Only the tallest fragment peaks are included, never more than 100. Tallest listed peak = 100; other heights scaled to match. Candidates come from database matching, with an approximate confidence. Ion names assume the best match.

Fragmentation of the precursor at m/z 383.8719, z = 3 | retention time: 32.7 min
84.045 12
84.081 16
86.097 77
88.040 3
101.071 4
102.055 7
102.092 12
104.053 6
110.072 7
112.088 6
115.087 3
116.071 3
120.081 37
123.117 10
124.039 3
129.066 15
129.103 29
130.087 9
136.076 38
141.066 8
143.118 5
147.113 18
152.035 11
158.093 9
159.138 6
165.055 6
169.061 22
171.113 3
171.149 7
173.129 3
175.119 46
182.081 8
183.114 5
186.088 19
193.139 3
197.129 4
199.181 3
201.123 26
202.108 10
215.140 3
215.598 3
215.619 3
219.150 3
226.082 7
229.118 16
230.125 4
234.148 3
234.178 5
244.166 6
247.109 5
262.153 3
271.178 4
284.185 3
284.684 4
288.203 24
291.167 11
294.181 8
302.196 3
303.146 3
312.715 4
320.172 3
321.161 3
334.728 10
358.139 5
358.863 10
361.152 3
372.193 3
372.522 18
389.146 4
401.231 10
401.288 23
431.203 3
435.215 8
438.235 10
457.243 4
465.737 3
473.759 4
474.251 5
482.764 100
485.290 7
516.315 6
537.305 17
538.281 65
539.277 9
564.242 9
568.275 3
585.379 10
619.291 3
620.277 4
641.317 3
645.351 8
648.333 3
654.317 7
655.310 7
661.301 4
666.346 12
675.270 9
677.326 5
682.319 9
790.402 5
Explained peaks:
| m/z | ion |
|---|---|
| 84.045 | immonium E-H2O |
| 86.097 | immonium L/I |
| 88.040 | immonium D |
| 101.071 | immonium Q |
| 102.055 | immonium E |
| 112.088 | immonium R-NH3 |
| 136.076 | immonium Y |
| 158.093 | a2 |
| 169.061 | b2-NH3 |
| 175.119 | y1 |
| 186.088 | b2 |
| 201.123 | int. DL-CO |
| 229.118 | int. DL |
| 271.178 | y2-NH3 |
| 288.203 | y2 |
| 320.172 | int. YR |
| 401.231 | y6^2 |
| 401.288 | y3 |
| 473.759 | y7-H2O^2 |
| 474.251 | y7-NH3^2 |
| 482.764 | y7^2 |
| 516.315 | y4 |
| 538.281 | y8-NH3^2 |
| 564.242 | int. YRED |
| 645.351 | y5 |
Hits: {"GQYREDLLR": "firm"}
Mods: none | Matched intensity: 50% | Bond coverage: 7 of 8 | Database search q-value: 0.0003 | Protein: Beta-1,6-glucan active enzyme, family GH16 (Esi_0100_0034, D8LC98) | Species: Ectocarpus siliculosus

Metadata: Derived from Ectocarpus siliculosus. Conditions of this sample: strain: Ec32; material: histones from isolated nuclei; extract: acid-extracted histones, SDS-PAGE gel band, protease digest. Proteins were proteolysed with trypsin. Fragmentation by HCD; spectra measured on Q Exactive HF-X.